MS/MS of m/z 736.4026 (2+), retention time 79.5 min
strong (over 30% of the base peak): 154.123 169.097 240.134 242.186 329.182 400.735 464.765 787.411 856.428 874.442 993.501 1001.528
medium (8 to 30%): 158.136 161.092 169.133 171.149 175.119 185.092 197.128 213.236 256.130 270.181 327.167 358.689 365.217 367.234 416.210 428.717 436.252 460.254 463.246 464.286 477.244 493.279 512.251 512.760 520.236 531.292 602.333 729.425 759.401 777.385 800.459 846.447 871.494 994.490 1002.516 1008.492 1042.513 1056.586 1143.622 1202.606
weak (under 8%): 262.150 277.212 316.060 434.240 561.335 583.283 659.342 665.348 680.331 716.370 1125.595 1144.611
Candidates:
1. K(but)APPPPAAAGGASPAAA | 90%
Elemental formula: C66H106N18O20 | Theoretical neutral mass: 1470.7831 Da | Error: +5.1 ppm | Explained intensity: 45% | Bonds covered: 12 of 16 | Organism: Chlamydomonas reinhardtii | Observed mass: 1470.791 Da | Stretches of unproven order: K1-A2, P6-A7, P14-A15
Fragment matches: 329.182 (y_4+); 240.134 (int(PAA)); 400.735 (b_8++); 242.186 (a_2+); 464.765 (b_10++); 436.252 (b_9++); 270.181 (b_2+); 493.279 (b_11++); 256.130 (int(ASP)); 531.292 (int(PPPPAA)); 327.167 (int(ASPA)); 1143.622 (b_13+); 416.210 (y_5+); 460.254 (int(PPPPA)); 1056.586 (b_12+); 800.459 (b_8+); 1008.492 (y_13+); 1202.606 (y_15+); 464.286 (b_4+); 171.149 (a_1+); 161.092 (y_2+); 367.234 (b_3+); 871.494 (b_9+); 729.425 (b_7+); 1125.595 (b_13-H2O+); 583.283 (y_8-H2O+); 434.240 (int(PPPAA)); 561.335 (b_5+)

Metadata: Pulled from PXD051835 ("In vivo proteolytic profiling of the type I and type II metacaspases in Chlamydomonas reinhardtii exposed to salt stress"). The sample originates from Chlamydomonas reinhardtii. Recorded for this sample: material: cells; extract: N-terminal peptides enriched by strong cation exchange; mix: wild type (light label) and metacaspase mutant (heavy label). Protein digestion was performed with trypsin. Fragment spectra were generated by HCD and measured on Q Exactive HF.